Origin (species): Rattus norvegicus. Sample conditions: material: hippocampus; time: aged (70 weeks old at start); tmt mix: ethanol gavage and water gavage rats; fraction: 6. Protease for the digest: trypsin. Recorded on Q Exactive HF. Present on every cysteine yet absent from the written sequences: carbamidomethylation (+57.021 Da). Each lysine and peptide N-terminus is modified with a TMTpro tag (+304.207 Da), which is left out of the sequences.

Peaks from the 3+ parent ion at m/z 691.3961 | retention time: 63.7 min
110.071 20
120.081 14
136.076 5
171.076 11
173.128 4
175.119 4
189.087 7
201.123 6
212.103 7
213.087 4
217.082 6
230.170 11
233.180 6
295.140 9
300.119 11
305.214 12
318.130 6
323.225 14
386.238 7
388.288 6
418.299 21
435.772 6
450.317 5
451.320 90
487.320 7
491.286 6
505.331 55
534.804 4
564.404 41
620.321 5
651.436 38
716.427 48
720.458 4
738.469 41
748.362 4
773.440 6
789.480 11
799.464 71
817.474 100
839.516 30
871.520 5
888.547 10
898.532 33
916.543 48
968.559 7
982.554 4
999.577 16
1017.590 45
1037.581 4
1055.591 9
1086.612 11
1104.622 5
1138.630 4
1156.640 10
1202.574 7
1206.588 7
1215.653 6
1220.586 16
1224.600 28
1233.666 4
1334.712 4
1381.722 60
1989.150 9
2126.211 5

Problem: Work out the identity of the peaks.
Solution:
  451.32 y1 +K
  564.40 y2 +L
  651.44 y3 +S
  738.47 y4 +S
  839.52 y5 +T
  968.56 y6 +E
  1055.59 y7 +S
  1156.64 y8 +T
  418.30 b1 +L
  505.33 b2 +S
  716.43 b4 +PN
  817.47 b5 +T
  916.54 b6 +V
  1017.59 b7 +T
  1104.62 b8 +S
  1233.67 b9 +E
  1334.71 b10 +T
  720.46 y4-H2O
  1037.58 y7-H2O
  1138.63 y8-H2O
  487.32 b2-H2O
  799.46 b5-H2O
  898.53 b6-H2O
  999.58 b7-H2O
  1086.61 b8-H2O
  1215.65 b9-H2O
  789.48 a5
  888.55 a6
  171.08 int(TS-H2O)
  173.13 int(TV-CO)
  189.09 int(TS)
  201.12 int(TV)
  212.10 int(PN)
  217.08 int(SE)
  300.12 int(TSE-H2O)
  318.13 int(TSE)
  305.21 cleaved tag

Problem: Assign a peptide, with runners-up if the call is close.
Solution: LSPNTVTSETSSLK
Reliability: 99%

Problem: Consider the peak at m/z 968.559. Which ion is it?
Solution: m/z 968.559 is labelled y6, which refers to the last 6 residues (ETSSLK), charge 1+.

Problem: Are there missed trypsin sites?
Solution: None.